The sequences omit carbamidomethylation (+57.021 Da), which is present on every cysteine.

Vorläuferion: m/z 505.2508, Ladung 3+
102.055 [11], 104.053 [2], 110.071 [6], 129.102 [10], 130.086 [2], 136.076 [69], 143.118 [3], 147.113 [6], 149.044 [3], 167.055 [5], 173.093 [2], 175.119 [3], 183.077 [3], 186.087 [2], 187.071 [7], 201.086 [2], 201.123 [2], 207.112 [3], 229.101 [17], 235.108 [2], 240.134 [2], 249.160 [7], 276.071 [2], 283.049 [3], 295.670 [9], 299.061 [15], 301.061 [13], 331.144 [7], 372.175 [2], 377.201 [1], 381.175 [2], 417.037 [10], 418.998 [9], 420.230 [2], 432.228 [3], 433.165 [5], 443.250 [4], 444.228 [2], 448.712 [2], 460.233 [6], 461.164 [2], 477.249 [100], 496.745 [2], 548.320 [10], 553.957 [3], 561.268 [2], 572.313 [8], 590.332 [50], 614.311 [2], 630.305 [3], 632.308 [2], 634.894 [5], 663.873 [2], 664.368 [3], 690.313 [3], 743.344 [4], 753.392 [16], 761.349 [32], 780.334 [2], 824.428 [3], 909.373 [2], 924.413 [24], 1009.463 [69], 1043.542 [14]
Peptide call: none found
Observed mass: 1512.731 Da

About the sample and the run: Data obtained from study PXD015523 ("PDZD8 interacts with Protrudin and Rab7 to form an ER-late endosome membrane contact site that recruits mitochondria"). Derived from Homo sapiens. Recorded for this sample: strain: HCT116; material: cells; treatment: DSP crosslinking; extract: immunoprecipitation, on-bead tryptic digest. Protease used: trypsin. Acquisition instrument: Q Exactive Plus. The peak lists were processed by MaxQuant, which moves fragments of known charge to their 1+ m/z.